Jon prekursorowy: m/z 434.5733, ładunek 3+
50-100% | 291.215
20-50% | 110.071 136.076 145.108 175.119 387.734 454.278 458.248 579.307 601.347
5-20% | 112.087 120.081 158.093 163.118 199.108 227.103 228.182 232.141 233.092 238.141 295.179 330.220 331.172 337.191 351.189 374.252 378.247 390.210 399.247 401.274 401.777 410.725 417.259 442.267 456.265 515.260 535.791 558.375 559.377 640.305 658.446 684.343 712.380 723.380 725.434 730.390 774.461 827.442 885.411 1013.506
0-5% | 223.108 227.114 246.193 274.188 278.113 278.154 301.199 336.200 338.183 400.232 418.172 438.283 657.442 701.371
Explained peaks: R-NH3 immonium = 112.087, F immonium = 120.081, Y immonium = 136.076, tag ion = 145.108, b1 = 232.141, b3^2 = 238.141, y1-NH3 = 274.188, b4-NH3^2 = 278.154, y1 = 291.215, b5^2 = 351.189, y2 = 454.278, b3-NH3 = 458.248, y7^2 = 535.791, y3 = 601.347, b5-NH3 = 684.343, b5 = 701.371, y4-H2O = 712.380, y4 = 730.390, y5 = 827.442
Possible identities:
- (itraq4)-SSRPEFYK(itraq4), probability 99%
Molecular formula: C54[13C]6H92N14[15N]2O16
Calculated monoisotopic mass: 1300.7019 Da
Share of listed intensity explained: 44%
Bonds covered: 6 of 7
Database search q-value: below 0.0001
Protein: Plasminogen (Plg, P20918)
Protein positions: 629-636
Taxon: Mus musculus
Residues the ladder does not order: S2-R3

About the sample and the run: This one is from Mus musculus. Sample details: material: sperm; itraq mix: Cmtm4 knockout and wild type. The sample was digested using trypsin. MS instrument: Q Exactive.